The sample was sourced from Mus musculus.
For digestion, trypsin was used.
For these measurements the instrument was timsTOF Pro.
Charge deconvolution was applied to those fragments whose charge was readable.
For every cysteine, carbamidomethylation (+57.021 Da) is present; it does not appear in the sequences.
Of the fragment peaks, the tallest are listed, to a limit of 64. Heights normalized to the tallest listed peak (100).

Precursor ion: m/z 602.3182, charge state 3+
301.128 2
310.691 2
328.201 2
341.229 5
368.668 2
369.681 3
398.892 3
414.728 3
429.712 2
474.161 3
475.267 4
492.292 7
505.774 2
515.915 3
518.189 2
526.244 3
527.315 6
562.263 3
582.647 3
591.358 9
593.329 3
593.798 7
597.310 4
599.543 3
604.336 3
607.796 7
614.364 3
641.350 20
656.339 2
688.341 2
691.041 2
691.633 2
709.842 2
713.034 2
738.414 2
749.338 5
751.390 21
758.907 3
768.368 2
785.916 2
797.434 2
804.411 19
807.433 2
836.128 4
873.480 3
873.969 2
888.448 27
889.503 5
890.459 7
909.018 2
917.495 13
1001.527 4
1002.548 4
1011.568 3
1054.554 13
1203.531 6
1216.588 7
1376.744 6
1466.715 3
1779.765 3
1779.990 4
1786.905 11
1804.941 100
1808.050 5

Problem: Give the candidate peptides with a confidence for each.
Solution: RAIWNYIHCVFGIR
ID confidence: 99%

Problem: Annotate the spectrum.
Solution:
b3 341.229
y4-NH3 475.267
y4 492.292
y5 591.358
b9(2+) 607.796
b5 641.350
y6 751.390
b6 804.411
y7 888.448
a7 889.503
b7 917.495
y8 1001.527
b8 1054.554
p 1804.941

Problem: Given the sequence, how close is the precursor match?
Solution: The error is -1.5 ppm, given a calculated m/z of 602.3191.

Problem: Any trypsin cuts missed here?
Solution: The sequence shows 1: after R1.

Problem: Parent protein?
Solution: Sestrin-2 (Sesn2, P58043), residues 391 to 404.

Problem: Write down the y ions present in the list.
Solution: y4, y5, y6, y7 and y8.